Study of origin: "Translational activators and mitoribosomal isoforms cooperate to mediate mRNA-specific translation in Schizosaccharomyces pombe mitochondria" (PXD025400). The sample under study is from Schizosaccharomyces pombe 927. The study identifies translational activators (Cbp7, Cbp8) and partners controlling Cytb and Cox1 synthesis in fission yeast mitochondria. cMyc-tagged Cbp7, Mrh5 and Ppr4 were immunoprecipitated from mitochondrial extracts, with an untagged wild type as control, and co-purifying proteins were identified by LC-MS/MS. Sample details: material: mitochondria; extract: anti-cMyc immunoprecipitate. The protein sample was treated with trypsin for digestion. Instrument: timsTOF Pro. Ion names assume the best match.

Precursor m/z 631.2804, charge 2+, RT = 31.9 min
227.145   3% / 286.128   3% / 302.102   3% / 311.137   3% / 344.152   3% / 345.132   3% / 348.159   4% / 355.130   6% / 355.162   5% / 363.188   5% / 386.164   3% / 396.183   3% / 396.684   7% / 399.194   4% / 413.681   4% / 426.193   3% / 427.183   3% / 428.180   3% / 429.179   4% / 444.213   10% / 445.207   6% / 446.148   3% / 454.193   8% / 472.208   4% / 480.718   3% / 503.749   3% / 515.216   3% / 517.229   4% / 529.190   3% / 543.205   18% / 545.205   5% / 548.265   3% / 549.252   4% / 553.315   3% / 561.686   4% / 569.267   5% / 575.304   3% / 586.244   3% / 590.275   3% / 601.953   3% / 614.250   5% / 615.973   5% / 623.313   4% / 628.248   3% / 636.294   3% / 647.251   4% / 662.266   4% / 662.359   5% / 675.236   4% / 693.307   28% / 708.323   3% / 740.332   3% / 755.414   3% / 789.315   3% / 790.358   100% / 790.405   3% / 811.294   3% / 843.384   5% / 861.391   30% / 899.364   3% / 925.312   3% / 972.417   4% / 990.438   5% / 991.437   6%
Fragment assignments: {"355.162": "internal-EAPG", "363.188": "y3", "428.180": "internal-PGSDA", "444.213": "a5", "454.193": "b5-18", "472.208": "b5", "543.205": "internal-PGSDAD", "549.252": "y5", "569.267": "b6", "636.294": "y6", "693.307": "y7", "790.358": "y8", "843.384": "y9-18", "861.391": "y9", "899.364": "b10", "972.417": "y10-18", "990.438": "y10", "991.437": "y10 13C"}
Sequence: GDVEAPGSDADTK
Estimated probability: 0.99
Matched intensity: 60%
Bond coverage: 7 of 12
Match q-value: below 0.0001